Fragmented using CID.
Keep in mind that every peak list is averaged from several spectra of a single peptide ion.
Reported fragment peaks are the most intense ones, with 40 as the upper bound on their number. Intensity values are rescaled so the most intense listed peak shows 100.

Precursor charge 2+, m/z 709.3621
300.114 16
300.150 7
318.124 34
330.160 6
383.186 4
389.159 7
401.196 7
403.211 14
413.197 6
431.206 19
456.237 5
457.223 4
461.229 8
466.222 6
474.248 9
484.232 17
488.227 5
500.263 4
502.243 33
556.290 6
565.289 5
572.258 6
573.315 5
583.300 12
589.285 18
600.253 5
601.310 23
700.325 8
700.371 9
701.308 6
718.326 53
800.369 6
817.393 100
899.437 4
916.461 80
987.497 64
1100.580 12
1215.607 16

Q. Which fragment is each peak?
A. 461.229: y4 | 589.285: y5 | 718.326: y6 | 817.393: y7 | 916.461: y8 | 987.497: y9 | 1100.580: y10 | 1215.607: y11 | 318.124: b3 | 431.206: b4 | 502.243: b5 | 601.310: b6 | 700.371: b7 | 330.160: y3-17 | 572.258: y5-17 | 800.369: y7-17 | 899.437: y8-17 | 300.114: b3-18 | 413.197: b4-18 | 484.232: b5-18 | 583.300: b6-18 | 403.211: a4 | 474.248: a5 | 573.315: a6 | 300.150: int(DLA) | 401.196: int(TDLA) | 456.237: int(VVEQ)

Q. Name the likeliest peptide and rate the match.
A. TTDLAVVEQNEAK
Certainty: 99%
Alternative assignments: none

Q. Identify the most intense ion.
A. The ion y7 accounts for m/z 817.393: the last 7 residues (VEQNEAK), charge 1+.

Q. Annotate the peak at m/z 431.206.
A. m/z 431.206 is labelled b4, which refers to the first 4 residues (TTDL), charge 1+.

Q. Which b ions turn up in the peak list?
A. b3, b4, b5, b6 and b7.